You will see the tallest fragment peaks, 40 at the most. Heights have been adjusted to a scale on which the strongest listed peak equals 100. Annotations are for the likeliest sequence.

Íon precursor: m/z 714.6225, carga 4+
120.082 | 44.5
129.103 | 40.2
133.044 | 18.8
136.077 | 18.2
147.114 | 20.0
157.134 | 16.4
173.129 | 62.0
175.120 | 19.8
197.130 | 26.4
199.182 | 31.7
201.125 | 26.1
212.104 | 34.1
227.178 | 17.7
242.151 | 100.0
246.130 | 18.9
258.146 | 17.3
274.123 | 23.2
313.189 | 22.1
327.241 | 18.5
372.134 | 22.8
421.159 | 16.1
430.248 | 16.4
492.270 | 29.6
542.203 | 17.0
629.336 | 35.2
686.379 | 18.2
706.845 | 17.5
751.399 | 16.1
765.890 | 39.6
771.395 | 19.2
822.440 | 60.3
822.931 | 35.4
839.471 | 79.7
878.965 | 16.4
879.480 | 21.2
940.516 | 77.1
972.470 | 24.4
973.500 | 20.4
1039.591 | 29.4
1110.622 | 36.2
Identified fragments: 129.103 -> y1-H2O | 133.044 -> imm(C(cam)) | 147.114 -> y1 | 199.182 -> internal LI-CO | 201.125 -> y2-NH3 | 212.104 -> internal NP | 227.178 -> internal LI | 242.151 -> b3 | 246.130 -> internal IC(cam)-CO | 274.123 -> internal IC(cam) | 372.134 -> internal PNC(cam) | 421.159 -> internal C(cam)LM(ox) | 492.270 -> y4 | 629.336 -> y5 | 751.399 -> b8 | 765.890 -> y13^2 | 822.440 -> y14^2 | 839.471 -> y7 | 878.965 -> y15^2 | 940.516 -> y8 | 1039.591 -> y9 | 1110.622 -> y10
Possible identities:
1. GALIANPNC(cam)STIIC(cam)LM(ox)AVTPLHHHAK 90%
Calculated mass: 2854.4404 Da | Precursor error: +7.2 ppm | Bonds covered: 12 of 25 | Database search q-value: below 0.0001

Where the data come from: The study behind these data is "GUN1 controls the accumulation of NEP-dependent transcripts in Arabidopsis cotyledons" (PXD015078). Sample from Arabidopsis thaliana. Conditions of this sample: strain: Col-0; genotype: wild type; material: seedlings (cotyledons); treatment: lincomycin; time: 6 days after sowing; extract: soluble protein fraction. Protease: trypsin. Tandem mass spectra were obtained on Q Exactive.